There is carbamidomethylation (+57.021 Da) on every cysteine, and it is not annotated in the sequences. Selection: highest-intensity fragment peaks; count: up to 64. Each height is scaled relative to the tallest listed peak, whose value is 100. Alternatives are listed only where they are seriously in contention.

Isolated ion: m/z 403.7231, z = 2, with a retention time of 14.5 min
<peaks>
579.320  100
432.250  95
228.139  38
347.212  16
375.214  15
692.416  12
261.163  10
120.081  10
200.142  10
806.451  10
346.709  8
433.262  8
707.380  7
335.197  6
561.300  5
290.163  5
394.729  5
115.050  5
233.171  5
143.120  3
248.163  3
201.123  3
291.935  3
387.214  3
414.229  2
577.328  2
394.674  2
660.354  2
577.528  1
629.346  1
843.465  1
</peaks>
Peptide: GGLFPSTK
Estimated confidence: confident, 99%
Mods: none
Molecular formula: C37H59N9O11
Calculated mass: 805.4334 Da
Precursor error: -2.2 ppm
Share of listed intensity explained: 80%
Cleavages seen: 6 of 7
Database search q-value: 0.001
Neutral mass: 805.432 Da
Labelled peaks:
<peaks>
579.320  100 <y5>
432.250  95 <y4>
228.139  38 <b3>
347.212  16 <?>
375.214  15 <y7++>
692.416  12 <?>
261.163  10 <int. LF>
120.081  10 <Imm-F>
200.142  10 <a3>
806.451  10 <precursor>
346.709  8 <y6++>
433.262  8 <?>
707.380  7 <?>
335.197  6 <y3>
561.300  5 <?>
290.163  5 <y5++>
394.729  5 <?>
115.050  5 <b2>
233.171  5 <?>
143.120  3 <?>
248.163  3 <y2>
201.123  3 <?>
291.935  3 <?>
387.214  3 <?>
414.229  2 <?>
577.328  2 <?>
394.674  2 <?>
660.354  2 <?>
577.528  1 <?>
629.346  1 <?>
843.465  1 <?>
</peaks>

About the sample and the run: The sample: organism: Schwanniomyces etchellsii; strain: CECT 11406; material: yeast cells. The proteins were cleaved with trypsin. Instrument for these spectra: TripleTOF 6600+.